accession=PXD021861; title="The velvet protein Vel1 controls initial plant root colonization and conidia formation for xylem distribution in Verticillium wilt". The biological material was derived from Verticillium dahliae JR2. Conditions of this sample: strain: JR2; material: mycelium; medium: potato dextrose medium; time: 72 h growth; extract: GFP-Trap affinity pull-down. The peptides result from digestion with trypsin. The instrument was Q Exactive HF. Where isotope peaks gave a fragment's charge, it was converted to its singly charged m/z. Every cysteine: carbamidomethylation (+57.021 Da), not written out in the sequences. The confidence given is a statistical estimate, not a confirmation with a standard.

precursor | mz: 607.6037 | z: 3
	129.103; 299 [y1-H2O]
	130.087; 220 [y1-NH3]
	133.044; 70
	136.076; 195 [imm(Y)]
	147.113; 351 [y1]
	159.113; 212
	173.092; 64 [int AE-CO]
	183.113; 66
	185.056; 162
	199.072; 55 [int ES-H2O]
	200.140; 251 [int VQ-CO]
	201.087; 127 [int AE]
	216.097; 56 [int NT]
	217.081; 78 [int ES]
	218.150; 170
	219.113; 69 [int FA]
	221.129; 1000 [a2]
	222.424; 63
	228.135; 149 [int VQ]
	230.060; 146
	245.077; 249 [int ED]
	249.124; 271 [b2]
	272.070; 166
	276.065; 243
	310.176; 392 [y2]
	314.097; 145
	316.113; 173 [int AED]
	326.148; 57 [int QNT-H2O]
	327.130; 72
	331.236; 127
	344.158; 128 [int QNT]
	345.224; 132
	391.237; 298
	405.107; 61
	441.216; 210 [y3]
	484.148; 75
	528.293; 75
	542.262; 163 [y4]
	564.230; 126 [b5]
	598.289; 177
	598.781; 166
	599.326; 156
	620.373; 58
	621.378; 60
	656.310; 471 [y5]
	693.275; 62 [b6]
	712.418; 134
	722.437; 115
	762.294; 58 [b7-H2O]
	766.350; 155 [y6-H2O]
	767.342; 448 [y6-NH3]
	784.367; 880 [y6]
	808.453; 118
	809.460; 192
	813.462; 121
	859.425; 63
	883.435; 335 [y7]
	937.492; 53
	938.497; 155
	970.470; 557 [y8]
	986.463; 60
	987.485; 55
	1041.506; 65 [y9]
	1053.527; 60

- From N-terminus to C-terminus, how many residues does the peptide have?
  It contains 16 residues.

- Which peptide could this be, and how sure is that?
  TFAEDESASVQNTMYK
Reliability: firm, 99%
Other possibilities: none close

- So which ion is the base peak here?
  Identity of m/z 221.129: a2 - the first 2 residues (TF), charge 1+, minus CO.